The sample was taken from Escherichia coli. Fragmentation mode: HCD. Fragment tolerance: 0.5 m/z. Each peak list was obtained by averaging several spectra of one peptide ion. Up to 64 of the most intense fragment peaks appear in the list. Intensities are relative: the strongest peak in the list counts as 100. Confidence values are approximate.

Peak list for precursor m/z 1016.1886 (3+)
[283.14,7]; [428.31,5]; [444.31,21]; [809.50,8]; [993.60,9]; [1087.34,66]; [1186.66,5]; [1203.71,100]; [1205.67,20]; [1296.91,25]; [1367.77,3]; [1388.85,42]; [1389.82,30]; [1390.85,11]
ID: ILEVSGC(cam)DPQTTELDGKPLADHLLAPTR 60%
Fragment assignments: y4 444.31, y9 993.60, y11 1203.71, y13 1388.85, y20^2 1087.34, y24^2 1296.91, y11-NH3 1186.66, y13 isotope 1389.82